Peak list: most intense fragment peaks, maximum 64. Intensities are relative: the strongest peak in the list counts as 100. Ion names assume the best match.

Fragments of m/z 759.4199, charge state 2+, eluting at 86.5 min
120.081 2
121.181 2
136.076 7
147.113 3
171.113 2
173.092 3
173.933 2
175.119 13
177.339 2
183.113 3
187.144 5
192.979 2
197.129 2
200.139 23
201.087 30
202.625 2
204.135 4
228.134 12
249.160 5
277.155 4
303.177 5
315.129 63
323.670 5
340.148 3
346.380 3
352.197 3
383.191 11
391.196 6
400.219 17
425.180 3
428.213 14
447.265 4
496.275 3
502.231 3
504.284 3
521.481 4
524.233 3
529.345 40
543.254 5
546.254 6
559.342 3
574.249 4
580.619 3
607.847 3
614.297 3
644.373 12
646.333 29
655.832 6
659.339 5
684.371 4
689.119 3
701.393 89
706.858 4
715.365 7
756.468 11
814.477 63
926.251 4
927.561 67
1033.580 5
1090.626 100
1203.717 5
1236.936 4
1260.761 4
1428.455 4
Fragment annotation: 175.12 y1 +R, 303.18 y2 +Q, 529.35 y4 +LI, 644.37 y5 +D, 701.39 y6 +G, 814.48 y7 +I, 927.56 y8 +L, 1090.63 y9 +Y, 1203.72 y10 +I, 201.09 b2 +AE, 315.13 b3 +N, 428.21 b4 +I, 684.37 y6-NH3, 574.25 b5-NH3, 173.09 a2, 400.22 a4, 171.11 internal IG, 200.14 internal NI-CO, 228.13 internal NI, 249.16 internal IY-CO, 277.16 internal IY, 391.20 internal NIY, 504.28 internal NIYL, 136.08 imm(Y)
Leading candidate: AENIYLIGDLIQR (0.99)
Theoretical neutral mass: 1516.8249 Da
Mass error: +0.2 ppm
Backbone bonds with an ion: 10 of 12
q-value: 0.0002
Protein: DNA-directed RNA polymerase subunit alpha (rpoA, A0A2K8UDK4)
Protein positions: 277-289
Protein's organism: Candidatus Thiodictyon

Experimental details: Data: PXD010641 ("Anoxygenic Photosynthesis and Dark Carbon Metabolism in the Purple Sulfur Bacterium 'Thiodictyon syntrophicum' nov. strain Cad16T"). The sample derives from Candidatus Thiodictyon syntrophicum str. Cad16. Protease: trypsin. The instrument was Q Exactive, and the fragmentation method was HCD.